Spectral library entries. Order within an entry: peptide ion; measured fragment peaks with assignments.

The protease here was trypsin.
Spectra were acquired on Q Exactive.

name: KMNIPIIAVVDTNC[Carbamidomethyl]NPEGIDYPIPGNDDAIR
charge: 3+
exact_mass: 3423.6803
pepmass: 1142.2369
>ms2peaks
129.103 [2%]
136.076 [4%] imm. Y
166.094 [1%]
175.119 [9%] y1
183.149 [12%] internal-IP-28
199.107 [1%] internal-PE-28
200.141 [2%]
211.144 [9%] internal-IP
212.103 [1%] internal-NP
216.097 [1%] internal-TN
227.102 [5%] internal-PE
261.122 [2%] internal-YP
272.160 [1%]
275.081 [1%] internal-NC[Carbamidomethyl]
282.276 [1%]
284.126 [9%]
284.153 [1%] b5-17(2+)
324.228 [5%] internal-IPI
359.241 [14%] y3
369.212 [2%]
384.151 [1%] internal-PGND
395.264 [7%] internal-PIIA
411.271 [3%]
429.209 [8%] y8(2+)
438.964 [1%]
443.925 [3%]
443.980 [2%]
459.274 [2%] a4
470.245 [2%] b4-17
474.267 [13%] y4
487.267 [9%] b4
494.226 [2%]
494.333 [4%] internal-PIIAV
499.174 [1%] internal-PGNDD
512.234 [8%] internal-PEGID
570.219 [2%] internal-PGNDDA
592.312 [2%]
593.403 [2%] internal-PIIAVV
626.286 [1%]
697.406 [10%] b6
760.353 [3%] y7
810.486 [7%] b7
840.381 [2%] y8-17
857.410 [100%] y8
881.517 [5%] b8
920.470 [3%]
980.590 [3%] b9
1067.546 [54%] y10
1194.707 [2%] b11
1230.609 [11%] y11
1231.597 [11%]
1345.627 [15%] y12
1347.653 [3%]
1515.749 [2%] y14
1741.818 [2%] y16
1742.855 [2%]
1867.496 [2%]
2322.898 [2%]
3409.718 [5%]
Assignment confidence: confident, 99%

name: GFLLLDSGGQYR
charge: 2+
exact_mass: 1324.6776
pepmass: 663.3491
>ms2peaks
101.072 [4%] imm. Q
102.055 [6%]
110.072 [4%]
112.087 [4%] imm. R-17
116.071 [3%]
120.081 [60%] imm. F
129.103 [18%]
133.061 [2%]
136.076 [13%] imm. Y
143.118 [2%]
147.113 [5%]
158.093 [8%] y1-17
171.150 [9%]
175.119 [25%] y1
177.103 [54%] a2
185.165 [42%]
186.088 [5%] internal-GQ
199.181 [25%] internal-LL-28
201.124 [13%] internal-LD-28
205.098 [83%] b2
213.160 [38%]
227.176 [11%] internal-LL
229.118 [16%] internal-LD
233.165 [5%]
234.146 [9%]
243.110 [2%] internal-GGQ
245.165 [3%]
259.123 [2%]
273.160 [17%]
284.197 [2%]
313.234 [3%]
318.092 [3%]
318.182 [73%] b3
321.156 [7%] y2-17
330.141 [3%] internal-SGGQ
338.183 [3%] y2
386.243 [5%]
403.271 [6%] a4
413.167 [4%]
431.266 [7%] b4
433.263 [2%]
445.169 [3%]
480.281 [6%]
580.288 [19%] y5
623.450 [4%]
667.317 [100%] y6
737.269 [2%]
764.327 [3%] y7-18
765.320 [6%] y7-17
782.345 [84%] y7
855.342 [5%]
878.419 [4%]
895.429 [84%] y8
897.419 [3%]
911.450 [4%]
913.469 [2%]
935.358 [9%]
952.394 [11%]
963.565 [4%]
1008.510 [41%] y9
1011.527 [6%]
1099.454 [3%]
1122.593 [2%]
1325.691 [26%] parent
Assignment confidence: confident, 99%

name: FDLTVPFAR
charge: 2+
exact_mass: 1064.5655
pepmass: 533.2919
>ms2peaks
103.055 [4%]
107.228 [3%]
110.072 [4%]
110.378 [3%]
110.968 [4%]
115.254 [3%]
120.081 [100%] imm. F
129.102 [17%]
130.086 [4%]
136.075 [13%]
143.117 [5%]
155.136 [3%]
175.119 [23%] y1
197.128 [4%] internal-VP
200.139 [3%]
201.122 [5%] internal-TV
215.139 [3%] internal-LT
217.098 [8%]
217.134 [8%] internal-PF-28
225.043 [6%]
235.107 [15%] a2
239.095 [6%]
245.128 [8%] internal-PF
257.251 [3%]
263.102 [18%] b2
268.845 [3%]
275.743 [3%]
443.870 [9%]
473.250 [11%] y4-17
490.276 [64%] y4
589.340 [7%] y5
603.065 [4%]
690.389 [37%] y6
803.478 [12%] y7
918.501 [6%] y8
Assignment confidence: confident, 99%

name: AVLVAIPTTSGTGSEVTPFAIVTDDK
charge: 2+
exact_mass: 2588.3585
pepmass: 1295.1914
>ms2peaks
129.102 [3%] y1-18
143.118 [15%] a2
147.113 [5%] y1
157.134 [5%] internal-AI-28
171.113 [42%] b2
181.098 [5%] internal-PT-18
185.129 [11%] internal-AI
185.165 [15%] internal-VL-28
199.108 [5%] internal-PT
213.160 [22%] internal-VL
239.176 [16%]
242.150 [20%]
245.129 [5%] internal-PF
256.166 [10%]
262.140 [15%] y2
282.145 [7%]
284.197 [100%] b3
310.213 [12%]
316.166 [20%] internal-PFA
327.240 [15%]
338.243 [7%]
341.219 [22%]
352.260 [6%]
355.234 [96%]
369.249 [7%]
377.167 [7%] y3
383.266 [57%] b4
397.282 [7%] internal-LVAI
401.255 [5%]
409.282 [14%]
411.261 [5%]
417.214 [5%] internal-TPFA
423.293 [3%]
426.309 [22%] a5
429.251 [13%] internal-PFAI
440.325 [3%]
451.328 [3%]
454.303 [73%] b5
468.318 [22%]
478.214 [26%] y4
522.366 [3%]
527.246 [5%]
528.321 [5%] internal-PFAIV
530.300 [5%]
567.386 [5%] b6
577.284 [27%] y5
625.438 [5%]
629.367 [7%] internal-PFAIVT
690.364 [10%] y6
761.402 [9%] y7
800.340 [6%]
818.354 [5%]
859.419 [4%]
917.419 [8%]
982.445 [3%]
1000.451 [10%]
1005.527 [55%] y9
1007.517 [3%]
1018.465 [8%]
1106.580 [25%] y10
1205.632 [3%] y11
1446.686 [3%]
1479.740 [4%]
2022.961 [16%]
Assignment confidence: confident, 99%